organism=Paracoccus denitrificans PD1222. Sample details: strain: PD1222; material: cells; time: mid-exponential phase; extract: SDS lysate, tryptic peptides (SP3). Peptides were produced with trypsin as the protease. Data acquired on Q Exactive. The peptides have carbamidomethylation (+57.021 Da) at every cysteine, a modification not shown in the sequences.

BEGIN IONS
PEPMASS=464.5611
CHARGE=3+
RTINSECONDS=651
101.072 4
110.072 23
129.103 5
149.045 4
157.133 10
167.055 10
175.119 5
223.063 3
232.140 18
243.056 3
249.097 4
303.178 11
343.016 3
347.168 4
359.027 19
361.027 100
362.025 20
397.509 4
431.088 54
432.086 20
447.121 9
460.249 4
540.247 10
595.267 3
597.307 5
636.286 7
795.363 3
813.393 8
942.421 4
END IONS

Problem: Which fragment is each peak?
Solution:
101.072 imm Q
110.072 imm H
157.133 a_2
175.119 y_1
232.140 y_2
347.168 y_3
460.249 y_4
540.247 y_9 2+
595.267 y_10-H2O 2+
597.307 y_5
795.363 b_7
813.393 y_7
942.421 y_8

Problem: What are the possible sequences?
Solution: IAQHETDHLDGR
Probability: 0.99
Runners-up: none

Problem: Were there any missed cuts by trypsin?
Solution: The peptide contains none.

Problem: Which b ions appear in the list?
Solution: b7.

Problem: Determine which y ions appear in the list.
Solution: y1, y2, y3, y4, y5, y7, y8 and y9.

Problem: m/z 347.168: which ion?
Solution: Peak at m/z 347.168, assigned y_3: the last 3 residues (DGR), charge 1+.